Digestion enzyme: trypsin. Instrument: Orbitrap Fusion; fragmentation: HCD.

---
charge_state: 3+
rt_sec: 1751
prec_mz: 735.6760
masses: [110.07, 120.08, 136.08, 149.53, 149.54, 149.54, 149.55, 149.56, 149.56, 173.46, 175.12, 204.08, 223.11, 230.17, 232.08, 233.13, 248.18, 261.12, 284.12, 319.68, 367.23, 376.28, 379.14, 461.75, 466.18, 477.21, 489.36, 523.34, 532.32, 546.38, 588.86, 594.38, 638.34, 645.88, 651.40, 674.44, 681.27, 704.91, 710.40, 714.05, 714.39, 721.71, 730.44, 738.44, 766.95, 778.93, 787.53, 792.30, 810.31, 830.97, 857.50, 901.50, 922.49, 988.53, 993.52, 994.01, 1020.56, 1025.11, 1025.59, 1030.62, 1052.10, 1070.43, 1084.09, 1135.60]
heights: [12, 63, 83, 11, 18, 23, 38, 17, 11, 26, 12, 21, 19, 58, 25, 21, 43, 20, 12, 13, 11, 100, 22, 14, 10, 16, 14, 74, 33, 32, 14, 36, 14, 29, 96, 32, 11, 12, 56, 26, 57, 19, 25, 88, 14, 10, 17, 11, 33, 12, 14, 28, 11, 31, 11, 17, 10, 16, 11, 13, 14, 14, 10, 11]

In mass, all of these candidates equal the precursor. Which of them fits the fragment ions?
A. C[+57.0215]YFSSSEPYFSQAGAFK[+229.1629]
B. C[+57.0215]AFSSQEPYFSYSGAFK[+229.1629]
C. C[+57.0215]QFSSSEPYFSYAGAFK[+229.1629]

The answer is B. Matched b and y ions by option: 4 for A, 14 for B and 4 for C.

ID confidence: firm
Interpreted peaks: 376.28 (y1 +K[+229.1629]), 523.34 (y2 +F), 594.38 (y3 +A), 651.40 (y4 +G), 738.44 (y5 +S), 901.50 (y6 +Y), 988.53 (y7 +S), 1135.60 (y8 +F), 232.08 (b2 +C[+57.0215]A), 379.14 (b3 +F), 466.18 (b4 +S), 681.27 (b6 +SQ), 810.31 (b7 +E), 1070.43 (b9 +PY), 792.30 (b7-H2O), 204.08 (a2), 233.13 (PY-CO internal), 261.12 (PY internal), 120.08 (imm(F)), 136.08 (imm(Y)), 230.17 (cleaved tag)